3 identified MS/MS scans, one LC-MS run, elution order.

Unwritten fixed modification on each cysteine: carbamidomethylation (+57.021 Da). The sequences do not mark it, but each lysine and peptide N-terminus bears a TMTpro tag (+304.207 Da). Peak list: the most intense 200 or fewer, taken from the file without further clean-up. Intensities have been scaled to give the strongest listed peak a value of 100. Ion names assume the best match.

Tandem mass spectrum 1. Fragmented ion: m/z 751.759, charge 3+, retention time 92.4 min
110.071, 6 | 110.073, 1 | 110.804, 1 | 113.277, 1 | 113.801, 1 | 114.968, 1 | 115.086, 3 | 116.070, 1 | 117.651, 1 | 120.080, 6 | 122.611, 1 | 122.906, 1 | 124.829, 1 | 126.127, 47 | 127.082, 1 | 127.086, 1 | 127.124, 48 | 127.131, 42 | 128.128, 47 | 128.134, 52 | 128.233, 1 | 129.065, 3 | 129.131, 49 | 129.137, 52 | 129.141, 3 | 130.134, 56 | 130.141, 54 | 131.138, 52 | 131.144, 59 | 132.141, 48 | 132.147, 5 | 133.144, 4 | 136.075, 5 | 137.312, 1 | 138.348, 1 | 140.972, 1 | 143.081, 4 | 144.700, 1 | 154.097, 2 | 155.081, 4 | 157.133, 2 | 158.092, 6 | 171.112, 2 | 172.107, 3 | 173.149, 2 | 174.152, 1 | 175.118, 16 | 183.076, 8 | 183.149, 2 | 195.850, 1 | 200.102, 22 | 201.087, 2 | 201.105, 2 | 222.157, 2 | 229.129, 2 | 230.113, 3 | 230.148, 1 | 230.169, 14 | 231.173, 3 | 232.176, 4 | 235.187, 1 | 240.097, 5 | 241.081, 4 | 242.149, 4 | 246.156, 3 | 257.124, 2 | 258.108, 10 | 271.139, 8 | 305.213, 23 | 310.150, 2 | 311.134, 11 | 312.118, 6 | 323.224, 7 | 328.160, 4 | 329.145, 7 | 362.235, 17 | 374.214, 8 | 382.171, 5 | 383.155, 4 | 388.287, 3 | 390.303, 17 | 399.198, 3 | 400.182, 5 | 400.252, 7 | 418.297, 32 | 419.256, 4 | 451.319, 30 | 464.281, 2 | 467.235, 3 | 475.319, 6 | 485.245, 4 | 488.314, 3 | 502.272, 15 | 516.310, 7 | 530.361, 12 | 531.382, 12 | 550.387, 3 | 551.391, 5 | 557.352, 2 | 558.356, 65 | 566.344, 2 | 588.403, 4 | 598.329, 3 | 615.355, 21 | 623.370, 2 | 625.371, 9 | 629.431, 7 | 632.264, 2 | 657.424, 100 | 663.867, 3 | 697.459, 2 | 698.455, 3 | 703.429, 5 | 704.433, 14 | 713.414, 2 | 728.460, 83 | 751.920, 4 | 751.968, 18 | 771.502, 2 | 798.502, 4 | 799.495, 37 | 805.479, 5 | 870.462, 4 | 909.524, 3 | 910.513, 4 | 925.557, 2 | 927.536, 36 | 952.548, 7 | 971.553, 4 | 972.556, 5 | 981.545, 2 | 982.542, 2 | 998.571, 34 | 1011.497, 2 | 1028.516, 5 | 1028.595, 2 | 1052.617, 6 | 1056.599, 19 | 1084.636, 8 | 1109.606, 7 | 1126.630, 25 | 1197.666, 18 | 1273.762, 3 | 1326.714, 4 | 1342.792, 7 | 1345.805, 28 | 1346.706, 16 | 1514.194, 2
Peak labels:
175.118,y1
246.156,y2
374.214,y3
502.272,y4
615.355,y5
927.536,y8
998.571,y9
1126.630,y10
1197.666,y11
362.235,b1
558.356,b3
657.424,b4
728.460,b5
799.495,b6
1056.599,b8
158.092,y1-17
229.129,y2-17
485.245,y4-17
598.329,y5-17
910.513,y8-17
981.545,y9-17
530.361,a3
629.431,a4
771.502,a6
115.086,int AA-28
143.081,int AA
171.112,int VA
172.107,int AQ-28
183.076,int EA-18
200.102,int AQ
201.087,int EA
230.113,int QE-28
240.097,int QE-18
242.149,int LQ
257.124,int QQ
258.108,int QE
271.139,int AAQ
311.134,int AQE-18
328.160,int QAQ
329.145,int AQE
399.198,int AQAQ
400.182,int AAQE
305.213,intact tag
126.127,tag reporter
127.124,tag reporter
127.131,tag reporter
128.128,tag reporter
128.134,tag reporter
129.131,tag reporter
129.137,tag reporter
129.141,tag reporter
130.134,tag reporter
130.141,tag reporter
131.138,tag reporter
131.144,tag reporter
132.141,tag reporter
132.147,tag reporter
133.144,tag reporter
201.105,int AQ isotope
982.542,y9-17 isotope
Candidate sequences:
1. GPVVAAQEAQAQAILQQAR	very high, 99%
PTMs: only the fixed ones
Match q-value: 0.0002
Probable second peptide in the scan: IIGDTFVK, 2+, precursor 750.97. Ions: y1 451.319, b2 531.382, y2 550.387, b3 588.403, y3 697.459, b4 703.429, y4 798.502

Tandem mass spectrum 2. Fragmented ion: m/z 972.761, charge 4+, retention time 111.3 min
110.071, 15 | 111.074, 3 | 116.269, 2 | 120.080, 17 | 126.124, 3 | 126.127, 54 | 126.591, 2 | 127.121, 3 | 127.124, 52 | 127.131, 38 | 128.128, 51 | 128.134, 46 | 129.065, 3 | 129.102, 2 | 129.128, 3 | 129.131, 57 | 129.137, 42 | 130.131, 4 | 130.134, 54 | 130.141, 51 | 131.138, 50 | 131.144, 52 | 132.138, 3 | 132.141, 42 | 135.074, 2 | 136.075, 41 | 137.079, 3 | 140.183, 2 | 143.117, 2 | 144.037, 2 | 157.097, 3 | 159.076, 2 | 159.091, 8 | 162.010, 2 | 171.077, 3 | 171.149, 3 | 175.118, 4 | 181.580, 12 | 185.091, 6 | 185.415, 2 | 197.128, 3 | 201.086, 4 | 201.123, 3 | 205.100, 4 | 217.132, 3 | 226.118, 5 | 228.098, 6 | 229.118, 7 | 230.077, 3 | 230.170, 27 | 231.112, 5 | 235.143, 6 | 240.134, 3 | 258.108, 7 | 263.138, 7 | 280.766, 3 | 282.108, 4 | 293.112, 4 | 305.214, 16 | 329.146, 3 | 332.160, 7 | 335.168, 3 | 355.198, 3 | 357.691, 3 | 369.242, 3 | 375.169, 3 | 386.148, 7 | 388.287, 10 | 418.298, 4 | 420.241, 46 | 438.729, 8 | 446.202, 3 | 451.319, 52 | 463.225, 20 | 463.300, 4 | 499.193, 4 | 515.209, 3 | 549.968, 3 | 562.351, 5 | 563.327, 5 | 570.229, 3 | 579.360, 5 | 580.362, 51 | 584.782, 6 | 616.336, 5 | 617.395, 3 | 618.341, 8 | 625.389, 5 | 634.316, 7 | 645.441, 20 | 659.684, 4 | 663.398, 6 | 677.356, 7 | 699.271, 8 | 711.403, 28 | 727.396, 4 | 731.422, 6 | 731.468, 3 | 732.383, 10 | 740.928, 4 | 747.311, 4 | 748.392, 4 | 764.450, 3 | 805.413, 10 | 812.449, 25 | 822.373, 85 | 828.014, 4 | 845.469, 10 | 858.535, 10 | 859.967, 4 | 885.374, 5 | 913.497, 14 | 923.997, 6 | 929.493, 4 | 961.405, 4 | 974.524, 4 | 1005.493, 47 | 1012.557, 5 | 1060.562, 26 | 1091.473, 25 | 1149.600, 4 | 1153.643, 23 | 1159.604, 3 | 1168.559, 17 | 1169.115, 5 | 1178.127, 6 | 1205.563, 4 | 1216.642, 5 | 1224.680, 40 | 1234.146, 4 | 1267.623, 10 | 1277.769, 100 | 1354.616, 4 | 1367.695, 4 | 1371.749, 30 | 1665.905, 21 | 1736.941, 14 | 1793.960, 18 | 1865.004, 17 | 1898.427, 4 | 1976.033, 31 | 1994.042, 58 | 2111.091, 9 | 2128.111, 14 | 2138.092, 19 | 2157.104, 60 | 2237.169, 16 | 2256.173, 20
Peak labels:
451.319,y1
580.362,y2
711.403,y3
812.449,y4
913.497,y5
1060.562,y6
420.241,b1
618.341,b3
732.383,b4
845.469,b5
1277.769,b6
1665.905,b9
1736.941,b10
1793.960,b11
1865.004,b12
1994.042,b13
2157.104,b14
2256.173,b15
1178.127,b16^2
562.351,y2-18
731.422,b7-18^2
859.967,b10-18^2
923.997,b12-18^2
1976.033,b13-18
1169.115,b16-18^2
129.065,int AG
129.102,int GV-28
157.097,int GV
159.076,int TG
201.086,int EA
201.123,int VE-28
229.118,int VE
235.143,int YV-28
258.108,int GEA
263.138,int YV
293.112,int EY
329.146,int EAGA
858.535,int PTNIK
120.080,immonium F
136.075,immonium Y
159.091,immonium W
305.214,intact tag
126.124,tag reporter
126.127,tag reporter
127.121,tag reporter
127.124,tag reporter
127.131,tag reporter
128.128,tag reporter
128.134,tag reporter
129.128,tag reporter
129.131,tag reporter
129.137,tag reporter
130.131,tag reporter
130.134,tag reporter
130.141,tag reporter
131.138,tag reporter
131.144,tag reporter
132.138,tag reporter
132.141,tag reporter
137.079,immonium Y isotope
Candidate sequences:
1. DPTNIKW[Oxidation]GEAGAEYVVESTGVFTTMEK	very high, 99%
PTMs: oxidation on W7

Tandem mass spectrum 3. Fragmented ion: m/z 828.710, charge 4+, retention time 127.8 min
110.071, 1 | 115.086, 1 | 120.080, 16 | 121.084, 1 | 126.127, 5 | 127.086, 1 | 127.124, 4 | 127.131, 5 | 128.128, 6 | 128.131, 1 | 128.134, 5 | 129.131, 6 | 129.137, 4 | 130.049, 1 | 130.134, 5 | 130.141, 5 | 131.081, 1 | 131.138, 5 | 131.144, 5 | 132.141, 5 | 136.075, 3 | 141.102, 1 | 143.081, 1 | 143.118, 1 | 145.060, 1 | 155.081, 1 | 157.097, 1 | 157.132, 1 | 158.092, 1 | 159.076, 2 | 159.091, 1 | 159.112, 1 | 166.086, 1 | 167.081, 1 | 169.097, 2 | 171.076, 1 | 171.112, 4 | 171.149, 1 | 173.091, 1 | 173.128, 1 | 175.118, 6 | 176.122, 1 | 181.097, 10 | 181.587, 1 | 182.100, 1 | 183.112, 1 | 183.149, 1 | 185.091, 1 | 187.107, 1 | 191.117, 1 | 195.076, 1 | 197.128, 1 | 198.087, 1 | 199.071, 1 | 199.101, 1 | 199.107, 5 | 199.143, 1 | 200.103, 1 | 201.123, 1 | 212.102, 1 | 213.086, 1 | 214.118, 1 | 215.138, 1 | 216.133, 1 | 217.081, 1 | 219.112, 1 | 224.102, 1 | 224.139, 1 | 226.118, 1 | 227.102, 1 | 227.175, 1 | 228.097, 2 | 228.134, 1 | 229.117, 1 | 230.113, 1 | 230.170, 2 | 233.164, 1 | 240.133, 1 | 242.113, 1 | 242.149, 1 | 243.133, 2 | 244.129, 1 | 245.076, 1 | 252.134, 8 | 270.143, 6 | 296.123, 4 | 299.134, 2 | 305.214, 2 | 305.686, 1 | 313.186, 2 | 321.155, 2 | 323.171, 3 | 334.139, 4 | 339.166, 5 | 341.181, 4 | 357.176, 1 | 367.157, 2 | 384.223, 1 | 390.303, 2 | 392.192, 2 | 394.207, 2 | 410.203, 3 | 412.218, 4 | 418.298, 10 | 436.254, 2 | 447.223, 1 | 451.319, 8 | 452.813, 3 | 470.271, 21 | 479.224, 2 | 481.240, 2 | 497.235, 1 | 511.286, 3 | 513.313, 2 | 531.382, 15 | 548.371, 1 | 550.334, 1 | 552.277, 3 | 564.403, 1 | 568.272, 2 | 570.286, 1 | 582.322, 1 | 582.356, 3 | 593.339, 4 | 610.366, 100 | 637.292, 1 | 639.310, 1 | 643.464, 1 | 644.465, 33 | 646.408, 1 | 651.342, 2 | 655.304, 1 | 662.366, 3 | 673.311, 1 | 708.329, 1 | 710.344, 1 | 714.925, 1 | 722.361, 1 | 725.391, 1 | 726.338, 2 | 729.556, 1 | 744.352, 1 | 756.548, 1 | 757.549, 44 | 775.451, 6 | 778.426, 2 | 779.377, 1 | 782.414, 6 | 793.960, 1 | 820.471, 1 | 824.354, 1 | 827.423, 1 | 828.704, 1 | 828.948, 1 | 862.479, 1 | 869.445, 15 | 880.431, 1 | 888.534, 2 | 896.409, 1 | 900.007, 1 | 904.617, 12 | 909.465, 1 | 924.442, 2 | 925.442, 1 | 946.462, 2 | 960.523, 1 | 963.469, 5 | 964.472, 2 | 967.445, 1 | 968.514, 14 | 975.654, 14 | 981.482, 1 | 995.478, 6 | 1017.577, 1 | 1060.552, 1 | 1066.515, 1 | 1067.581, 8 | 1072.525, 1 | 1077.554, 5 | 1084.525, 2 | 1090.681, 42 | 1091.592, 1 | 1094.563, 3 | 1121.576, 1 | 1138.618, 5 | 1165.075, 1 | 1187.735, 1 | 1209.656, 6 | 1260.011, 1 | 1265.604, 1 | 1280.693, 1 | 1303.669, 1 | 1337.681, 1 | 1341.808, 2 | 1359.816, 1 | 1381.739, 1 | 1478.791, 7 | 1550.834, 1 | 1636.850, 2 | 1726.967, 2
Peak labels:
175.118,y1
513.313,y5
610.366,y6
305.686,y6^2
725.391,y7
782.414,y8
869.445,y9
968.514,y10
1067.581,y11
1138.618,y12
1209.656,y13
1280.693,y14
1381.739,y15
1478.791,y16
1636.850,y18
418.298,b1
531.382,b2
644.465,b3
757.549,b4
904.617,b5
975.654,b6
1090.681,b7
1187.735,b8
1359.816,b10
158.092,y1-17
593.339,y6-17
1341.808,b10-18
390.303,a1
729.556,a4
828.704,prec^4
115.086,int AA-28
127.086,int PG-28
131.081,int AS-28
141.102,int AP-28
143.081,int AA
143.118,int AV-28
145.060,int SG
155.081,int PG
159.076,int AS
159.112,int VS-28
169.097,int AP
171.112,int AV
171.149,int VV-28
173.091,int TA
181.097,int PT-18
185.091,int DP-28
187.107,int VS
191.117,int FA-28
199.107,int PT
199.143,int VV
212.102,int ASA-18
213.086,int DP
214.118,int AAA
219.112,int FA
226.118,int GPA
227.175,int LL
230.113,int ASA
242.149,int AAV
244.129,int TAA
252.134,int PGP
270.143,int PTA
313.186,int AAAV
323.171,int PGPA
334.139,int FAD
341.181,int APTA
357.176,int PTAS
412.218,int PTAAA
436.254,int PGPAL
447.223,int LFAD
511.286,int PTAAAV
120.080,immonium F
305.214,intact tag
126.127,tag reporter
127.124,tag reporter
127.131,tag reporter
128.128,tag reporter
128.131,tag reporter
128.134,tag reporter
129.131,tag reporter
129.137,tag reporter
130.134,tag reporter
130.141,tag reporter
131.138,tag reporter
131.144,tag reporter
132.141,tag reporter
121.084,immonium F isotope
176.122,y1 isotope
182.100,int PT-18 isotope
828.948,prec^4 isotope
Candidate sequences:
1. LLLLFADPTASASASAPTAAAVVSGDPGPALR	very high, 99%
PTMs: only the fixed ones
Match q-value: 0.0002

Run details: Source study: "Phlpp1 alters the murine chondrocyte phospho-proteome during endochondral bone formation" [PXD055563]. Source species: Mus musculus. Recorded for this sample: material: chondrocytes; extract: total protein (unenriched); fraction: 03. Proteins were digested with trypsin. The peptides were measured on Orbitrap Fusion Lumos.